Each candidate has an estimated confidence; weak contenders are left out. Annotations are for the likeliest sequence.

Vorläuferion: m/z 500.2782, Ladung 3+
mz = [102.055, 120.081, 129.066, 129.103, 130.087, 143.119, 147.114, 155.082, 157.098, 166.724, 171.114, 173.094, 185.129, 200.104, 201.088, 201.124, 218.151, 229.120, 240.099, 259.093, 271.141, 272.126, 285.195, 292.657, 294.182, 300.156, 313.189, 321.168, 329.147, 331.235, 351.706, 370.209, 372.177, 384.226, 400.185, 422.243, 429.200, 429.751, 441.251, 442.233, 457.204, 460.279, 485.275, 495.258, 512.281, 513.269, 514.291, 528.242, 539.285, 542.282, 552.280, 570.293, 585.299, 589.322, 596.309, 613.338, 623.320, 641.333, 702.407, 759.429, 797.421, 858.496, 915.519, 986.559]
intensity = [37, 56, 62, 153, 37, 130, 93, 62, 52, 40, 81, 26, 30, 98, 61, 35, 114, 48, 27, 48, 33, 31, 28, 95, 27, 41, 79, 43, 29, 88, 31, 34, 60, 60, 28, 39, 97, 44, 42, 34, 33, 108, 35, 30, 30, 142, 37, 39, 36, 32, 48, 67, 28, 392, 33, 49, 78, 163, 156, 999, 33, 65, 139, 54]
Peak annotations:
147.114  y1 +K
218.151  y2 +A
331.235  y3 +I
460.279  y4 +E
589.322  y5 +E
702.407  y6 +L
351.706  y6++
759.429  y7 +G
858.496  y8 +V
429.751  y8++
915.519  y9 +G
986.559  y10 +A
129.066  b2 +AG
200.104  b3 +A
313.189  b4 +L
384.226  b5 +A
513.269  b6 +E
641.333  b8 +AG
797.421  b10 +VG
129.103  y1-H2O
130.087  y1-NH3
201.124  y2-NH3
495.258  b6-H2O
623.320  b8-H2O
285.195  a4
485.275  a6
613.338  a8
143.119  int. GL-CO
157.098  int. GV
171.114  int. GL
173.094  int. AE-CO
185.129  int. AL
201.088  int. AE
259.093  int. EE
272.126  int. AEA
300.156  int. GLE
329.147  int. AEAG
372.177  int. LEE
429.200  int. GLEE
102.055  imm E
Call: AGALAEAGVGLEEIAK
Assignment confidence: 0.99
Mods: none
Chemical formula: C65H111N17O23
Calculated mass: 1497.8039 Da
Precursor mass error: +5.9 ppm
Bonds covered: 14 of 15
From protein: Triokinase/FMN cyclase (TKFC, Q3LXA3)
Position in protein: 164-179
Observed mass: 1497.813 Da

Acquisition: Organism of origin: Homo sapiens. Recorded for this sample: clinical group: histologically normal; time: adult; material: liver; extract: basic reversed-phase peptide fractionation; method: basic reversed-phase fractionation, LTQ Orbitrap Velos; fraction: 02. Fragment ions were generated by HCD.